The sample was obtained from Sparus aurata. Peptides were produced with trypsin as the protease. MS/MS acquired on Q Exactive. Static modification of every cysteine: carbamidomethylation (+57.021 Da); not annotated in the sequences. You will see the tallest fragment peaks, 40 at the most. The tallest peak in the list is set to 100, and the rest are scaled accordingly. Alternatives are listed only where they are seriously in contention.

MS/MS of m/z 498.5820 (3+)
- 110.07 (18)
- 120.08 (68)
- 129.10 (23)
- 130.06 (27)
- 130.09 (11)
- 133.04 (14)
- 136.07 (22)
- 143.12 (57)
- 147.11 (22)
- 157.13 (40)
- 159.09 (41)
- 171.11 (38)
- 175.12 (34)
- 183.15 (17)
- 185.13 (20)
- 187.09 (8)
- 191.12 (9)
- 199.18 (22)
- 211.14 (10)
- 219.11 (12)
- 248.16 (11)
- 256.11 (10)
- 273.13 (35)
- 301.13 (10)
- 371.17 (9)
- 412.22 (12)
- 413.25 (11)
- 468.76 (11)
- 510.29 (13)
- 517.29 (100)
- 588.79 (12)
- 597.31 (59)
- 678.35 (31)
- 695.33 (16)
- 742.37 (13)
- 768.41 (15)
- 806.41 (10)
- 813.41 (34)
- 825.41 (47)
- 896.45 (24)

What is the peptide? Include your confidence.
NWCPLYTEVRR (very strong, 99%)

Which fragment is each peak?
{"133.04": "imm C(cam)", "136.07": "imm Y", "159.09": "imm W", "175.12": "y1", "273.13": "a2", "301.13": "b2", "371.17": "int. CPL", "412.22": "y6++", "468.76": "y7++", "517.29": "y8++", "588.79": "y9-NH3++", "597.31": "y9++", "806.41": "y6-NH3"}

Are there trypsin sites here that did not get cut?
1: after R10.

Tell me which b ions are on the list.
b2.

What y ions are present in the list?
y1, y6, y7, y8 and y9.